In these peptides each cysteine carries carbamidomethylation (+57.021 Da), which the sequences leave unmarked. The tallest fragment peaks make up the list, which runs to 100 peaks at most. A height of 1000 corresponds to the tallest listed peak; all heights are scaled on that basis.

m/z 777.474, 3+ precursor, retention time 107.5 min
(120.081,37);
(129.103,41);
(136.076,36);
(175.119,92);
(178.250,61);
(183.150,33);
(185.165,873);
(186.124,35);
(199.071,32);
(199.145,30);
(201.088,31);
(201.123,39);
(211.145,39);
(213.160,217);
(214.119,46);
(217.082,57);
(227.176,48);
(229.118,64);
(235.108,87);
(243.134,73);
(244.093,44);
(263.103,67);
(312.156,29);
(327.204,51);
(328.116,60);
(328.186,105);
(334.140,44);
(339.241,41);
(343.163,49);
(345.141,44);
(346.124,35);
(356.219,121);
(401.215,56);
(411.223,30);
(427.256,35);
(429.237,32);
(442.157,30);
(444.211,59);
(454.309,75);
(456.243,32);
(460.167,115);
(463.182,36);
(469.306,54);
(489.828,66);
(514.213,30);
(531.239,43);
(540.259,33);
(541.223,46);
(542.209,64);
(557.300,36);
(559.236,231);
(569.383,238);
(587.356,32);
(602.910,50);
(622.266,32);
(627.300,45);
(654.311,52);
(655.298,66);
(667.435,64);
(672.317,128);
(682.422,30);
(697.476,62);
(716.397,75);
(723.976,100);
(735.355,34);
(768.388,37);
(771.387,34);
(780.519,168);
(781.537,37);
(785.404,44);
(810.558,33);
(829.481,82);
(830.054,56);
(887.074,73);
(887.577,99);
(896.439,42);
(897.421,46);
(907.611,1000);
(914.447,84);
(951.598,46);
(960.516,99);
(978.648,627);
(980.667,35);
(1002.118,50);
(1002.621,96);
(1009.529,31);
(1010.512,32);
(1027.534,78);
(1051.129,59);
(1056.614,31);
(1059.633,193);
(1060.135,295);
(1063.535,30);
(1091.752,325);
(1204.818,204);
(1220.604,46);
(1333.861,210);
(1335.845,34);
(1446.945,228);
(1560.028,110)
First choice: VIDTENVILELLAPLKPVVVR - confident
Mods: none; Monoisotopic mass: 2329.3985 Da; Matched intensity: 75%; Bond coverage: 15 of 20; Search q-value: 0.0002; Neutral mass: 2329.400 Da
Identified fragments:
- y1, 175.119
- PL-CO internal, 183.150
- a2, 185.165
- NV-CO internal, 186.124
- DT-H2O internal, 199.071
- VV internal, 199.145
- ID-CO internal, 201.123
- PL internal, 211.145
- b2, 213.160
- NV internal, 214.119
- DT internal, 217.082
- IL internal, 227.176
- ID internal, 229.118
- LE internal, 243.134
- EN internal, 244.093
- NVI internal, 327.204
- DTE-H2O internal, 328.116
- b3, 328.186
- PLK internal, 339.241
- ENV internal, 343.163
- TEN internal, 345.141
- DTE internal, 346.124
- ILE internal, 356.219
- b4-H2O, 411.223
- ELLA internal, 427.256
- b4, 429.237
- TENV internal, 444.211
- y8++, 454.309
- ENVI internal, 456.243
- DTEN internal, 460.167
- ILEL internal, 469.306
- y9++, 489.828
- y5, 569.383
- y11++, 602.910
- b6-H2O, 654.311
- b6-NH3, 655.298
- y12++, 667.435
- b6, 672.317
- y6, 697.476
- y13++, 723.976
- b7, 771.387
- y14++, 780.519
- y7, 810.558
- y15++, 830.054
- y16++, 887.074
- y16++ isotope, 887.577
- y8, 907.611
- y17++, 951.598
- y9, 978.648
- y18++, 1002.118
- y18++ isotope, 1002.621
- y19-NH3++, 1051.129
- y19++, 1059.633
- y19++ isotope, 1060.135
- y11, 1204.818
- y12, 1333.861
- y13, 1446.945
- y14, 1560.028

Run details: The analysed material came from Moorella thermoacetica ATCC 39073. Recorded for this sample: strain: ATCC 39073. Peptides were produced with trypsin as the protease. Fragment spectra were generated by HCD and measured on Orbitrap Fusion Lumos.